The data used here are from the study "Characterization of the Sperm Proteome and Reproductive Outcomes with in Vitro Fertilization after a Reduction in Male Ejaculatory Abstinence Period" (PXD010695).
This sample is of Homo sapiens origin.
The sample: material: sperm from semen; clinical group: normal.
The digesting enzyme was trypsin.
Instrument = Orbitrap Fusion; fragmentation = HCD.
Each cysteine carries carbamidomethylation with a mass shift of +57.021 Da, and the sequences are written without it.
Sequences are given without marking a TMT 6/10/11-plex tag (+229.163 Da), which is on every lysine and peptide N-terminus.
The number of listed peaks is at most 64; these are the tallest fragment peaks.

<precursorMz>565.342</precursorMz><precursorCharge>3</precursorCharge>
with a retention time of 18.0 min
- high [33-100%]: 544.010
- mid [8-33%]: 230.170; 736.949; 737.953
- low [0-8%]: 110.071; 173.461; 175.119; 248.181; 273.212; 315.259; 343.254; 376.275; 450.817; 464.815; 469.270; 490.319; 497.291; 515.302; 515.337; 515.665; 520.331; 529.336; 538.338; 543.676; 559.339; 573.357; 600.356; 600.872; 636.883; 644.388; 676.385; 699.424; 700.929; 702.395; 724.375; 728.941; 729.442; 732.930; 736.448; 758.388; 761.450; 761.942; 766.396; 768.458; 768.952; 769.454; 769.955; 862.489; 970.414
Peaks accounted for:
| m/z | ion |
|---|---|
| 376.28 | y1 |
| 490.32 | y2 |
| 766.40 | y4 |
| 676.39 | y7(2+) |
| 343.25 | b1 |
| 464.82 | b4(2+) |
| 529.34 | b5(2+) |
| 573.36 | y3-CH4SO |
| 702.40 | y4-CH4SO |
| 644.39 | y7-CH4SO(2+) |
| 520.33 | b5-H2O(2+) |
| 315.26 | a1 |
| 544.01 | parent-CH4SO(3+) |
| 559.34 | parent-H2O(3+) |
| 230.17 | cleaved tag |
Peptide call: ILKDEM(ox)NK 0.90
Explained intensity: 56%
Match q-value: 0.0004
Protein match: Outer dense fiber protein 2 (ODF2, Q5BJF6)
Residues: 573-580
Observed mass: 1693.004 Da
Residues whose order the peaks leave open: L2-D4